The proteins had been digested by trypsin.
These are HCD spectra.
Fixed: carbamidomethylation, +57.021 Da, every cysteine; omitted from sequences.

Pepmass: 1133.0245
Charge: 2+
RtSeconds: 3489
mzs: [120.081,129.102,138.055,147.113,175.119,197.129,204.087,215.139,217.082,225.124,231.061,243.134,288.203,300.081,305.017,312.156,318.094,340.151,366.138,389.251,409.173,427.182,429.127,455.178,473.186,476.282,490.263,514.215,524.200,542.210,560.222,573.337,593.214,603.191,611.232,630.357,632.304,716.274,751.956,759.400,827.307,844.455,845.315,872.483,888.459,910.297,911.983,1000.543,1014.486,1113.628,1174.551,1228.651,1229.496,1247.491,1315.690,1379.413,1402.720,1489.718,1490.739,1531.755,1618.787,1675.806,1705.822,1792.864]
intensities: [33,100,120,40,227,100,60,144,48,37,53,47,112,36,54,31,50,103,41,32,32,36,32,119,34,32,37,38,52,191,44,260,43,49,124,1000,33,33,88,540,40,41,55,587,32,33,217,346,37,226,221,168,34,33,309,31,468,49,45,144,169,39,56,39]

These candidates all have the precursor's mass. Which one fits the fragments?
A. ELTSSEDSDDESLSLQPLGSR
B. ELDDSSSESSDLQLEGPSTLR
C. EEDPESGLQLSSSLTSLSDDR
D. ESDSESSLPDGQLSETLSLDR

B = ELDDSSSESSDLQLEGPSTLR.

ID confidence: very strong, 99%
What each peak is:
630.36,y6
872.48,y8
759.40,y7
1402.72,y13
1000.54,y9
1315.69,y12
573.34,y5
175.12,y1
1113.63,y10
542.21,b5-H2O
1618.79,y15
1228.65,y11
1531.76,y14
215.14,a2
455.18,b4-H2O
288.20,y2
340.15,b3-H2O
1705.82,y16
845.32,b8-H2O
231.06,int. DD
318.09,int. DDS
217.08,int. SE
243.13,b2
560.22,b5
1792.86,y17
225.12,b2-H2O
300.08,int. DDS-H2O
473.19,b4
716.27,b7-H2O
1247.49,b12-H2O
476.28,y4
389.25,y3